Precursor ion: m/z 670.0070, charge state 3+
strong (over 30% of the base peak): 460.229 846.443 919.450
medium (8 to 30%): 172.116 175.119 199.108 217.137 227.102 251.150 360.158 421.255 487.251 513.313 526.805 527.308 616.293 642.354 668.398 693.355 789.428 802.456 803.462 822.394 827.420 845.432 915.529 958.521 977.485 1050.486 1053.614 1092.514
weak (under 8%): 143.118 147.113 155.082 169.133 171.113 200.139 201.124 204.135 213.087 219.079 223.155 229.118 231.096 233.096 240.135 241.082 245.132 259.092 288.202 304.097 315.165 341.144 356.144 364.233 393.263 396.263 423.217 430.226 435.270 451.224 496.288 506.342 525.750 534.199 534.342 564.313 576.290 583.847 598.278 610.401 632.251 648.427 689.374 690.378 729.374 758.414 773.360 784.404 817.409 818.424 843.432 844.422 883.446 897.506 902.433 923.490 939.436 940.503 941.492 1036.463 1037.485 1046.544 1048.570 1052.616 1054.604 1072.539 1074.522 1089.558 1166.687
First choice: [Carbamyl]-KLKTEDSLMPEEEFLR 99%
Chemical formula: C87H142N22O30S
Precursor mass error: +0.4 ppm
Share of listed intensity explained: 37%
Bond coverage: 10 of 15
Protein's organism: Homo sapiens
Neutral mass: 2006.999 Da
Order taken from the database: K1-D6
Assigned peaks: 175.12 (y1); 288.20 (y2); 356.14 (int. PEE); 396.26 (b3-NH3); 423.22 (b7++); 435.27 (y3); 451.22 (y7-H2O++); 460.23 (y7++); 525.75 (y8++); 564.31 (y4); 632.25 (int. PEEEF); 693.36 (y5); 758.41 (b6); 822.39 (y6); 827.42 (b7-H2O); 845.43 (b7); 902.43 (y7-NH3); 919.45 (y7); 940.50 (b8-H2O); 941.49 (b8-NH3); 958.52 (b8); 1050.49 (y8); 1072.54 (b9-NH3); 1089.56 (b9)

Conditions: Sampled organism(s): Homo sapiens. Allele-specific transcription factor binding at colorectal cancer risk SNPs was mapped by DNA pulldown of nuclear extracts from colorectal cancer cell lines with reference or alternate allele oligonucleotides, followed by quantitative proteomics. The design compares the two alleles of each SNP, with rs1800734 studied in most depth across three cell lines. Experimental condition: strain: LoVo. Enzymatic digestion was performed using trypsin. Method used for fragmentation: HCD.